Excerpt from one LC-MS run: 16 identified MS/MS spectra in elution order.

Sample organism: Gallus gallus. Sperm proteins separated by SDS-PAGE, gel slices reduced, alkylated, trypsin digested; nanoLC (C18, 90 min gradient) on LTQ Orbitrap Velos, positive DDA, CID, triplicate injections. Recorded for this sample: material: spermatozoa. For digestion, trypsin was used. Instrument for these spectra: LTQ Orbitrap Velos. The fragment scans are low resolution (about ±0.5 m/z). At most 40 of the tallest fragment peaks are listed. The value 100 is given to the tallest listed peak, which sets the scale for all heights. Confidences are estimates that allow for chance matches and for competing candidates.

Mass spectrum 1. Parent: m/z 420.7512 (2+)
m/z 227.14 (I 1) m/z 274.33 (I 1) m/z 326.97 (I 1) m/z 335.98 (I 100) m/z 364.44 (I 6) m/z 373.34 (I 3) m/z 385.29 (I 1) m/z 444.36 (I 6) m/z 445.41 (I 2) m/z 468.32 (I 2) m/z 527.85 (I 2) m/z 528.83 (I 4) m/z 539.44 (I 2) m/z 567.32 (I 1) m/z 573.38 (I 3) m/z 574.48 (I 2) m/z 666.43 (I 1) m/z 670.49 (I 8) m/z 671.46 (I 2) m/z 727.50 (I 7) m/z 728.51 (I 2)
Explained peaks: 335.98 y6^2, 364.44 y7^2, 373.34 y3, 444.36 y4, 445.41 y4 M+1, 468.32 b5, 573.38 y5, 666.43 b7, 670.49 y6, 671.46 y6 M+1, 727.50 y7, 728.51 y7 M+1
Suggested sequence: LGPEAVVR
Estimated probability: 0.99

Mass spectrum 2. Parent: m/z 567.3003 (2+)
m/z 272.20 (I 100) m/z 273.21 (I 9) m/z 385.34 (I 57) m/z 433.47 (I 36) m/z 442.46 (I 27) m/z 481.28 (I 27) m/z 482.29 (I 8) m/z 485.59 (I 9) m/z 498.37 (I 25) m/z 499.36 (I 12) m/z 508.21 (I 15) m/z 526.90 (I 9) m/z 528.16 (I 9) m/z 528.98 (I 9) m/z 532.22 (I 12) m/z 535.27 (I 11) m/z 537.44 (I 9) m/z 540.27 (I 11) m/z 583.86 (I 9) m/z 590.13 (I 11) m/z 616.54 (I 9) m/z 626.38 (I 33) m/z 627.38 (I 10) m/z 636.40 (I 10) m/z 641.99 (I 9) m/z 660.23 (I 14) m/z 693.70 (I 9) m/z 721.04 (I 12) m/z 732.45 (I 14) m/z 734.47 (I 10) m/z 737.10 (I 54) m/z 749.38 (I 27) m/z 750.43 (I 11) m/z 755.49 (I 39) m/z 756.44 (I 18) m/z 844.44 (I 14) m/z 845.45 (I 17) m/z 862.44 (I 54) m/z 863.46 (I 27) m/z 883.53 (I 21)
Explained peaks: 272.20 y2, 385.34 y3, 433.47 y7-H2O^2, 442.46 y7^2, 498.37 y4, 508.21 b4, 626.38 y5, 627.38 y5 M+1, 636.40 b5, 749.38 b6, 750.43 b6 M+1, 755.49 y6, 756.44 y6 M+1, 844.44 b7-H2O, 845.45 b7-NH3, 862.44 b7, 863.46 b7 M+1, 883.53 y7
Suggested sequence: YSQEQLLPR
Estimated probability: 0.99

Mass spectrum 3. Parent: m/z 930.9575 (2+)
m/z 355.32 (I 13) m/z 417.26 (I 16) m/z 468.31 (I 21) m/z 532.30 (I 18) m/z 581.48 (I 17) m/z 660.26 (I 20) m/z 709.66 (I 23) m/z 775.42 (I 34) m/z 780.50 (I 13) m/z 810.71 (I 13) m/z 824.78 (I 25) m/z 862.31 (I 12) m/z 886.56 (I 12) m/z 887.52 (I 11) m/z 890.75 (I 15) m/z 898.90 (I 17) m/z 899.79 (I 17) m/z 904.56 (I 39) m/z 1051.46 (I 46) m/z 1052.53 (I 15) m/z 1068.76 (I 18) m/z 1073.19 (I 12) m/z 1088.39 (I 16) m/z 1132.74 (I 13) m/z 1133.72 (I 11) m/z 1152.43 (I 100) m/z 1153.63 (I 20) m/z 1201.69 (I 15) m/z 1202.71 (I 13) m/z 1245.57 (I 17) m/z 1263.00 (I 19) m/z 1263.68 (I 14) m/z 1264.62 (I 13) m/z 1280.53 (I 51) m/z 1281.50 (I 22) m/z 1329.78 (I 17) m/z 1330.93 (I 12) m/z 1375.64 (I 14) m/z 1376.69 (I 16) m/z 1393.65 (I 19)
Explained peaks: 355.32 b4, 417.26 y3, 468.31 b5, 532.30 y4, 581.48 b6, 660.26 y5, 775.42 y6, 904.56 y7, 1051.46 y8, 1052.53 y8 M+1, 1152.43 y9, 1201.69 b11, 1202.71 b11 M+1, 1280.53 y10, 1281.50 y10 M+1, 1329.78 b12, 1330.93 b12 M+1, 1375.64 y11-H2O, 1376.69 y11-NH3, 1393.65 y11
Suggested sequence: VIAALLQTM[Oxidation]EDQDNQR
Estimated probability: 0.99

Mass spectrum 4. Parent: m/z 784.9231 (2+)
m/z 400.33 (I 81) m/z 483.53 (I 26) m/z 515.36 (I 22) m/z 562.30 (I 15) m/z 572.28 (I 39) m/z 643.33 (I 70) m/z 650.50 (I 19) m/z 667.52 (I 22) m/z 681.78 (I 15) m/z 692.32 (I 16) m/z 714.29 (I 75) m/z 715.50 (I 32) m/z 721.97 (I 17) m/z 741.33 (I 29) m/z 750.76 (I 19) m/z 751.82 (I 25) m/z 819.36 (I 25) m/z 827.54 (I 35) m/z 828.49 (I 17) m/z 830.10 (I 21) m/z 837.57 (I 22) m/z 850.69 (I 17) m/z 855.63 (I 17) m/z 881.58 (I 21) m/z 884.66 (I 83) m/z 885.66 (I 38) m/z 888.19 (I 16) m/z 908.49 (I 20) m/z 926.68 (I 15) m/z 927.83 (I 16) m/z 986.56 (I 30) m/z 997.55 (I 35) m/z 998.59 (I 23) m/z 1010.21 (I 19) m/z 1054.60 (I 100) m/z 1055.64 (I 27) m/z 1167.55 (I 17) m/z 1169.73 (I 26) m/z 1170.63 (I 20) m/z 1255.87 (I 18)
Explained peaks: 400.33 y3, 515.36 y4 or b6, 572.28 y5 or b7, 643.33 y6, 667.52 b8-H2O, 714.29 y7, 827.54 y8, 828.49 y8 M+1, 837.57 b10-H2O, 855.63 b10, 884.66 y9, 885.66 y9 M+1, 908.49 b11-H2O, 926.68 b11, 997.55 y10, 998.59 y10 M+1, 1054.60 y11, 1055.64 y11 M+1, 1167.55 y12, 1169.73 b14, 1170.63 b14 M+1
Suggested sequence: VAGSSLGLGLAAGDPQR
Estimated probability: 0.99

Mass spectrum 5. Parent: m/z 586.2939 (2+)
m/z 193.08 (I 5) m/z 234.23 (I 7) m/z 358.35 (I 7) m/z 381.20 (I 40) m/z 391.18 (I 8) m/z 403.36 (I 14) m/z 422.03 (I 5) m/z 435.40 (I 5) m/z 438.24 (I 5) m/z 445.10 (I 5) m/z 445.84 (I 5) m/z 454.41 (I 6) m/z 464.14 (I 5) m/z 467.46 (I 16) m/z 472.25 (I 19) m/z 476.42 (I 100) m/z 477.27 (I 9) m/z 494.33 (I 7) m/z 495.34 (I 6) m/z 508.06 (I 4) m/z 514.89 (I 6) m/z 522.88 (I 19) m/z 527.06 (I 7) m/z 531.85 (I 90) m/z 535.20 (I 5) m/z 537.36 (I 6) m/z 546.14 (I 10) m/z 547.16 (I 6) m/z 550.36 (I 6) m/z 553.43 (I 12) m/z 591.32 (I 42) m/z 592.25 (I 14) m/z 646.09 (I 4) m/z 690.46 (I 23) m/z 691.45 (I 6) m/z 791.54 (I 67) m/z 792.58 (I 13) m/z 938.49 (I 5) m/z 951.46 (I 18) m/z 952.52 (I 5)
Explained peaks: 193.08 a2, 234.23 y2, 381.20 b3 or y3, 464.14 b4-H2O, 467.46 y8-H2O^2, 476.42 y8^2, 494.33 y4, 591.32 y5, 592.25 y5 M+1, 690.46 y6, 691.45 y6 M+1, 791.54 y7, 792.58 y7 M+1, 938.49 b8, 951.46 y8, 952.52 y8 M+1
Suggested sequence: GYC[Carbamidomethyl]TVPLFSK
Estimated probability: 0.99

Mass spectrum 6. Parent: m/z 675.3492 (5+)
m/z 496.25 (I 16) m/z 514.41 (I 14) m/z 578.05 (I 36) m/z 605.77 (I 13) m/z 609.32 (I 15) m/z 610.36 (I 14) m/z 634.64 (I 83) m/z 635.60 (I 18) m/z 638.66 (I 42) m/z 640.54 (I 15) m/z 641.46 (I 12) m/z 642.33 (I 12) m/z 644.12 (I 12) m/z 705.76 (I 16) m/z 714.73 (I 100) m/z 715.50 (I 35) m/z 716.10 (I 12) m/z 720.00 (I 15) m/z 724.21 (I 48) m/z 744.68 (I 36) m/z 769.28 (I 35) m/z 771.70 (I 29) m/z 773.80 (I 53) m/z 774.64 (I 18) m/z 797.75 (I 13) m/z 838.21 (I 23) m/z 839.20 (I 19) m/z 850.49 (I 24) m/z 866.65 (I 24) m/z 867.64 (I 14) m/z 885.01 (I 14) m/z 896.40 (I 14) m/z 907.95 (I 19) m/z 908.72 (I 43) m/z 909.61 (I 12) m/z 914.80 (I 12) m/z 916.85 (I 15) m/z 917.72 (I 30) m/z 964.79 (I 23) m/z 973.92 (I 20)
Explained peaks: 496.25 y4, 578.05 y10^2 or b16^3, 609.32 y5, 634.64 y11^2, 724.21 b13^2, 838.21 b15^2, 866.65 b16^2, 914.80 y16^2
Suggested sequence: ADNVVLHRPFEPAVEGTLC[Carbamidomethyl]LTGHHLIFSSR
Estimated probability: 0.90

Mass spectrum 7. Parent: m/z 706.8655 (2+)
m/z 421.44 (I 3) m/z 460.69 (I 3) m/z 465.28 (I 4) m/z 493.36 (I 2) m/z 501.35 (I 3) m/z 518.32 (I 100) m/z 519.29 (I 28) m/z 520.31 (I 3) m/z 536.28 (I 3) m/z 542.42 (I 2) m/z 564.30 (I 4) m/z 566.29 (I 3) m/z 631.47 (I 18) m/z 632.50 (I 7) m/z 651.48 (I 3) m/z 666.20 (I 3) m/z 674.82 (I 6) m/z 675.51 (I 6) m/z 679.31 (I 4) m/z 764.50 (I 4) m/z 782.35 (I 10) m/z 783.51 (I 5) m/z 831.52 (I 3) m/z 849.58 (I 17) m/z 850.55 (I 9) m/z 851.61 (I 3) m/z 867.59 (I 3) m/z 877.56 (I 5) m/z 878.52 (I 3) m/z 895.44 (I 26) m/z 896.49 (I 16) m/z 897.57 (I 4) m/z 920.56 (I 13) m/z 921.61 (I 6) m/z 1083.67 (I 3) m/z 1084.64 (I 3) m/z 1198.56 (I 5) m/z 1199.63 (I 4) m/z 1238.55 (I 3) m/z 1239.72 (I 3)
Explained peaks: 465.28 a4, 493.36 b4, 501.35 y4-NH3, 518.32 y4, 519.29 y4 M+1, 536.28 a5, 542.42 y9^2, 564.30 b5, 631.47 y5, 632.50 y5 M+1, 764.50 b7-H2O, 782.35 b7, 783.51 b7 M+1, 831.52 y7-H2O, 849.58 y7, 850.55 y7 M+1, 877.56 b8-H2O, 878.52 b8-H2O M+1, 895.44 b8, 896.49 b8 M+1, 920.56 y8, 921.61 y8 M+1, 1083.67 y9, 1084.64 y9 M+1, 1198.56 y10, 1199.63 y10 M+1, 1238.55 b11
Suggested sequence: ITDYAM[Oxidation]ALPFVR
Estimated probability: 0.99

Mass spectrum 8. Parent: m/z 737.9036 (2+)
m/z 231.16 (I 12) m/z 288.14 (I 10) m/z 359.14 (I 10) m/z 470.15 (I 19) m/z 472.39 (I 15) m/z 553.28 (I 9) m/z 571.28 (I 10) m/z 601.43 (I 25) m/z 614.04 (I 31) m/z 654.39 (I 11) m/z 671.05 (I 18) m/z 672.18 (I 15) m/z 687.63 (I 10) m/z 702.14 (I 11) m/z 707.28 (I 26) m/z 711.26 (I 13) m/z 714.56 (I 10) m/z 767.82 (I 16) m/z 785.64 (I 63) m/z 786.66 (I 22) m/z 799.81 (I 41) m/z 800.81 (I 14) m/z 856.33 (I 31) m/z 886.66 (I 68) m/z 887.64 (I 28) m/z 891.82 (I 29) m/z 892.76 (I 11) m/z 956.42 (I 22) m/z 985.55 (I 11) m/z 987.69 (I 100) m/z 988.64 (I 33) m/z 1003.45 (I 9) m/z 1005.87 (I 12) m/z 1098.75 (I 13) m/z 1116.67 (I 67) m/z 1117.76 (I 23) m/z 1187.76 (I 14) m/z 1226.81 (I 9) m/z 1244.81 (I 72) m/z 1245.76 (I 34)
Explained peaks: 231.16 b2, 288.14 b3, 359.14 b4, 470.15 b5-H2O, 472.39 y4, 571.28 b6-H2O, 601.43 y5, 614.04 y12-H2O^2, 687.63 y13^2, 714.56 y6, 785.64 y7, 786.66 y7 M+1, 886.66 y8, 887.64 y8 M+1, 985.55 b10-H2O, 987.69 y9, 988.64 y9 M+1, 1003.45 b10, 1098.75 y10-H2O, 1116.67 y10, 1117.76 y10 M+1, 1187.76 y11, 1226.81 y12-H2O, 1244.81 y12, 1245.76 y12 M+1
Suggested sequence: TEGAETTALEVILK
Estimated probability: 0.99

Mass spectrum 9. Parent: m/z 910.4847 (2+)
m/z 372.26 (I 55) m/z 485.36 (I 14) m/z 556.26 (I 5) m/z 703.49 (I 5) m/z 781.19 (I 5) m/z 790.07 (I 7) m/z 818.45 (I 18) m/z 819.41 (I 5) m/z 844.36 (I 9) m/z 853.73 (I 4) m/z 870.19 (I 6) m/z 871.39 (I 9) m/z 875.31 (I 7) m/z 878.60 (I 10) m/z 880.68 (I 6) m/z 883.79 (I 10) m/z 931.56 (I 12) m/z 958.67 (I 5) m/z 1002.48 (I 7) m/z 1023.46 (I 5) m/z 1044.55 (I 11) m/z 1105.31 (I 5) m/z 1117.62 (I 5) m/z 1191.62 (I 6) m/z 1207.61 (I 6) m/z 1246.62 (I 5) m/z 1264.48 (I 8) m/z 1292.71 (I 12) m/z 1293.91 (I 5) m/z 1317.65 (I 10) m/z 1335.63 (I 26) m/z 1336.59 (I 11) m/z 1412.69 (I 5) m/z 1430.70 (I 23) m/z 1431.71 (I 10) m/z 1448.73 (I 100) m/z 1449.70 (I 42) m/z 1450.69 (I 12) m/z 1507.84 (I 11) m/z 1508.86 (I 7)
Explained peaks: 372.26 y3, 485.36 y4, 556.26 y5, 703.49 y6, 790.07 y15^2, 818.45 y7, 819.41 y7 M+1, 871.39 b10-H2O, 931.56 y8, 1002.48 b11, 1044.55 y9, 1117.62 b12, 1191.62 y10, 1246.62 b13-H2O, 1264.48 b13, 1292.71 y11, 1293.91 y11 M+1, 1317.65 b14-H2O, 1335.63 b14, 1336.59 b14 M+1, 1430.70 b15-H2O, 1431.71 b15-H2O M+1, 1448.73 b15, 1449.70 b15 M+1, 1450.69 y13, 1507.84 y14, 1508.86 y14 M+1
Suggested sequence: AAVAGGTTM[Oxidation]IIDFAIPQK
Estimated probability: 0.99

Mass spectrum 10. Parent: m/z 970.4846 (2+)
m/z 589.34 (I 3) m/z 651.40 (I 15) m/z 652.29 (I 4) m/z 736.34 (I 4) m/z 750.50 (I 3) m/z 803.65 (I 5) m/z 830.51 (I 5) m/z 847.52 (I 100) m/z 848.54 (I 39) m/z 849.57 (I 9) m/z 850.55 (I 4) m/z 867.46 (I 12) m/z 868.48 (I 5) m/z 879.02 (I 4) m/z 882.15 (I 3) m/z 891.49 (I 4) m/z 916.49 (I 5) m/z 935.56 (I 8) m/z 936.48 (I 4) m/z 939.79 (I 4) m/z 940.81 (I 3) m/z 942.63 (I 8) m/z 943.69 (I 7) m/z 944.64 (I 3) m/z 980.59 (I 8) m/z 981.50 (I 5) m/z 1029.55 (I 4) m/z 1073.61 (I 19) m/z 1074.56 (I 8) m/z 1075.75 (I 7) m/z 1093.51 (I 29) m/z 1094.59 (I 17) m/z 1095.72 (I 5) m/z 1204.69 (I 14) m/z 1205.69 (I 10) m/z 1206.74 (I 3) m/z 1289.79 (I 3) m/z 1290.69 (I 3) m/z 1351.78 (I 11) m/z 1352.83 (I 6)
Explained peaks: 589.34 b5, 651.40 y6, 652.29 y6 M+1, 736.34 b6, 750.50 y7, 830.51 y8-NH3, 847.52 y8, 848.54 y8 M+1, 867.46 b7, 868.48 b7 M+1, 942.63 y9-H2O, 980.59 b8, 981.50 b8 M+1, 1073.61 y10, 1074.56 y10 M+1, 1093.51 b9, 1094.59 b9 M+1, 1204.69 y11, 1205.69 y11 M+1, 1289.79 b11, 1290.69 b11 M+1, 1351.78 y12, 1352.83 y12 M+1
Suggested sequence: LAM[Oxidation]QEFMILPVGADNFK
Estimated probability: 0.90

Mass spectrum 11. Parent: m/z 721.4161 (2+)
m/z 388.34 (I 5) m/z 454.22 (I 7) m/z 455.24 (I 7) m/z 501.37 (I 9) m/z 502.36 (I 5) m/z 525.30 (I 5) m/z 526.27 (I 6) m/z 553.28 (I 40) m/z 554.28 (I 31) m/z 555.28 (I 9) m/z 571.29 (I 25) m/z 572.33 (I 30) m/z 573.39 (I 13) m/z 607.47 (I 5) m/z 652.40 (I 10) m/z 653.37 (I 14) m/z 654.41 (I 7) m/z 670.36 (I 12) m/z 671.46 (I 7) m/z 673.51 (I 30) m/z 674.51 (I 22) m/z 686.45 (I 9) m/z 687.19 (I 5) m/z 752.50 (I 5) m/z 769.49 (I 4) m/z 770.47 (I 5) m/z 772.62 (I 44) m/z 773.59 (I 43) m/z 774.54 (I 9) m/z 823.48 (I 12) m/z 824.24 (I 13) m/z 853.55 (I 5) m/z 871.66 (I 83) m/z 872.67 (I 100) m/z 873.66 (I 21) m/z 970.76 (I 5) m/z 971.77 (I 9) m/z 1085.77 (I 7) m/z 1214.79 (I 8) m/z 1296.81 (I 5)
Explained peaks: 388.34 y4, 454.22 b4-H2O, 501.37 y5, 553.28 b5-H2O, 571.29 b5, 572.33 y6, 573.39 y6 M+1, 607.47 y12^2, 652.40 b6-H2O, 653.37 b6-NH3, 654.41 b6-NH3 M+1, 670.36 b6, 673.51 y7, 752.50 b7-NH3, 769.49 b7, 772.62 y8, 871.66 y9, 970.76 y10
Suggested sequence: EVENVVVTALAGLK
Estimated probability: 0.99

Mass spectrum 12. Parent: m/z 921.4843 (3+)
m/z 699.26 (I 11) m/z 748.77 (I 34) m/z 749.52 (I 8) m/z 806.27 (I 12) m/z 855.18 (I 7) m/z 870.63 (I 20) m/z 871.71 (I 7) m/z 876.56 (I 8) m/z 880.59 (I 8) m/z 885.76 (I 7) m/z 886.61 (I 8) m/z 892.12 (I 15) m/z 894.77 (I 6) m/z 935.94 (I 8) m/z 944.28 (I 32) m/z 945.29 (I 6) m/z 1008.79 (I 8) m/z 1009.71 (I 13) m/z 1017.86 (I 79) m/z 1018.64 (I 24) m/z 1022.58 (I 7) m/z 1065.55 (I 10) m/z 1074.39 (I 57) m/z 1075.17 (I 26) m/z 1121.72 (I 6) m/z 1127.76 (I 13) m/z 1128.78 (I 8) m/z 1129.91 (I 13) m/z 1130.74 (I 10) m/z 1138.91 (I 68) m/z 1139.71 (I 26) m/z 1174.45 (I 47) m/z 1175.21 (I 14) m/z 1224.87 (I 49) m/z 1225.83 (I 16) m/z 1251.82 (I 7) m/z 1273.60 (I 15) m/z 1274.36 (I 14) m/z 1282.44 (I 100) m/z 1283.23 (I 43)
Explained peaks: 699.26 y13^2, 748.77 y14^2, 806.27 y15^2, 855.18 y23^3, 870.63 y16^2, 876.56 b8, 944.28 y17^2, 1008.79 y18-H2O^2, 1017.86 y18^2, 1074.39 y19^2, 1127.76 y11, 1128.78 y11 M+1, 1138.91 y20^2, 1174.45 y21^2, 1224.87 y22^2, 1251.82 b23^2, 1282.44 y23^2
Suggested sequence: AQDTAELFFEDVRLPASALLGKENK
Estimated probability: 0.99

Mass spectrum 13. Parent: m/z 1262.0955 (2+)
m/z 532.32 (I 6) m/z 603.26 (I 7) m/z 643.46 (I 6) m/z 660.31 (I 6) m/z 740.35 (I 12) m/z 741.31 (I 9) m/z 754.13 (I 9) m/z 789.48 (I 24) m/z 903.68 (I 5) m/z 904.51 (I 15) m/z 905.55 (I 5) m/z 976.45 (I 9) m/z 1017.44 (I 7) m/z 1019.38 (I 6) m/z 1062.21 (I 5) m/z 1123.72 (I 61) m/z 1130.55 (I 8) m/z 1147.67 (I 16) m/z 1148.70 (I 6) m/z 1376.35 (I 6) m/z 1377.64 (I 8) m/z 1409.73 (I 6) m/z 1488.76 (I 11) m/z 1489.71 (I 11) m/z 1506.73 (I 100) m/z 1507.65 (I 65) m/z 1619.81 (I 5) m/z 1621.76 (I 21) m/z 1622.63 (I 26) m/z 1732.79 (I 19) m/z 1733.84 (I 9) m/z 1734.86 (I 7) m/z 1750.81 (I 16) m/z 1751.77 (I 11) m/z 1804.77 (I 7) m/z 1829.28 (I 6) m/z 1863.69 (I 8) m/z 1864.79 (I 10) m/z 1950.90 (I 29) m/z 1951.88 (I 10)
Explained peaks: 532.32 y4, 603.26 y5, 643.46 b6-NH3, 660.31 b6, 754.13 y12^2, 789.48 y6, 904.51 y7, 905.55 y7 M+1, 1017.44 b9, 1019.38 y8, 1123.72 y19^2, 1130.55 y9-NH3, 1147.67 y9, 1148.70 y9 M+1, 1409.73 y11, 1488.76 y12-H2O, 1506.73 y12, 1507.65 y12 M+1, 1619.81 b14, 1621.76 y13, 1622.63 y13 M+1, 1732.79 y14-H2O, 1733.84 y14-H2O M+1, 1750.81 y14, 1751.77 y14 M+1, 1863.69 y15, 1864.79 y15 M+1, 1950.90 y16, 1951.88 y16 M+1
Suggested sequence: NYPVVSIEDPFDQDDWAAWKK
Estimated probability: 0.99

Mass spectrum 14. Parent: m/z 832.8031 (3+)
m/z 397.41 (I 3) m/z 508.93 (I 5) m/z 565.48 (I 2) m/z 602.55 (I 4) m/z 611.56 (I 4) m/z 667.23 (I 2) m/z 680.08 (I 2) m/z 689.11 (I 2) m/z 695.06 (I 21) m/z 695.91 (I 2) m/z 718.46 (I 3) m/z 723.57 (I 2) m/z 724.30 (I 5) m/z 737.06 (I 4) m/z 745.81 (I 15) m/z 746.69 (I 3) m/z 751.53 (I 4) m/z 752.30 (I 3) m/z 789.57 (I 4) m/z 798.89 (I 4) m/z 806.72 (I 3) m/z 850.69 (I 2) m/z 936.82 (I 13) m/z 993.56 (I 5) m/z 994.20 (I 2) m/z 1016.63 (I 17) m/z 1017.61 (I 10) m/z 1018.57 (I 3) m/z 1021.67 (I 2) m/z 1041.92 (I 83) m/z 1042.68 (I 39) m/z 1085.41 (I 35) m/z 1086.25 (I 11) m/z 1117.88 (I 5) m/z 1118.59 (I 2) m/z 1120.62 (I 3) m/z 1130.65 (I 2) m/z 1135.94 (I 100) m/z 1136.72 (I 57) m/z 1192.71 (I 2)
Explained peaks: 508.93 y9^2, 565.48 y10^2, 680.08 y12^2, 695.06 y19^3, 718.46 y6-NH3, 850.69 y15^2, 936.82 y17^2, 1016.63 y9, 1017.61 y9 M+1, 1021.67 b10-H2O, 1041.92 y19^2, 1085.41 y20^2, 1120.62 b11-H2O, 1135.94 y21^2
Suggested sequence: LLTSPIGDIEVTQLPSPEALKFK
Estimated probability: 0.90

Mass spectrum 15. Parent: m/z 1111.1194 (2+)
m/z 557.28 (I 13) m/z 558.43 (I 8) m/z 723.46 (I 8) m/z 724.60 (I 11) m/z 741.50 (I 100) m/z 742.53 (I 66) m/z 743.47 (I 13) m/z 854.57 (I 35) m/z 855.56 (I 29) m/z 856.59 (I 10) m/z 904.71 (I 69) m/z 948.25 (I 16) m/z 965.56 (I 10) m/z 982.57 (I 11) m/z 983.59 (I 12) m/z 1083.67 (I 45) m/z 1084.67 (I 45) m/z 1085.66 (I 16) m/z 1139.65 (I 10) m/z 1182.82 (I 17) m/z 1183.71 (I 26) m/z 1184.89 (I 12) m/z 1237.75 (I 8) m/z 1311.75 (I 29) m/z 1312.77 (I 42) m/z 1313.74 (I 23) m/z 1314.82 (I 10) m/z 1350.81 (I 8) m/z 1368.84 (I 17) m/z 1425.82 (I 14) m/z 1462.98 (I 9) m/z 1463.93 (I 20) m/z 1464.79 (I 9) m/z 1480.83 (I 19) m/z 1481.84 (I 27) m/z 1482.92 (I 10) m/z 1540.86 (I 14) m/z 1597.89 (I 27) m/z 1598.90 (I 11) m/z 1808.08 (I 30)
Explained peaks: 557.28 y5, 723.46 y7-H2O, 741.50 y7, 854.57 y8, 965.56 y9-NH3, 982.57 y9, 1083.67 y10, 1182.82 y11, 1311.75 y12, 1350.81 b13-NH3, 1463.93 b14-NH3, 1464.79 b14-NH3 M+1, 1480.83 b14
Suggested sequence: LLTSPIGDIEVTQLPSPEALK
Estimated probability: 0.90

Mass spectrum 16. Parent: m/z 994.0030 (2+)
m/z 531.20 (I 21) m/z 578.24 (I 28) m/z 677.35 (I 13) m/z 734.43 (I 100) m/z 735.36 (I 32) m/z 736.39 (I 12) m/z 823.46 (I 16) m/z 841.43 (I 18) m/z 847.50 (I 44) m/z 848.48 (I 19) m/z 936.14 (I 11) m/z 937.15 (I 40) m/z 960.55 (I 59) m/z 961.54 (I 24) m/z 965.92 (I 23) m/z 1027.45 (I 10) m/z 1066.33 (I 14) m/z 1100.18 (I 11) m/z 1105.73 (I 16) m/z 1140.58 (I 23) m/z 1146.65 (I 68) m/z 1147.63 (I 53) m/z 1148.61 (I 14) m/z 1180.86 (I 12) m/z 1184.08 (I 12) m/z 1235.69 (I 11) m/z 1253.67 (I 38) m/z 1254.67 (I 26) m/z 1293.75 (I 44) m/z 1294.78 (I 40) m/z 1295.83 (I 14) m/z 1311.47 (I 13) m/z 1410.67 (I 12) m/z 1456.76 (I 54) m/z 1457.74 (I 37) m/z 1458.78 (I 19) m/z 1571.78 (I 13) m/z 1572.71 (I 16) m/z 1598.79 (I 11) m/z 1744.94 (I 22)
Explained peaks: 531.20 b5, 578.24 y5, 677.35 y6 or b6-NH3, 734.43 y7, 735.36 y7 M+1, 823.46 b7-H2O, 841.43 b7, 847.50 y8, 848.48 y8 M+1, 960.55 y9, 961.54 y9 M+1, 1027.45 b8, 1140.58 b9, 1146.65 y10, 1147.63 y10 M+1, 1235.69 b10-H2O, 1253.67 b10, 1254.67 b10 M+1, 1293.75 y11, 1294.78 y11 M+1, 1456.76 y12, 1457.74 y12 M+1, 1571.78 y13
Suggested sequence: DKTADYFWLIGVTSWGK
Estimated probability: 0.99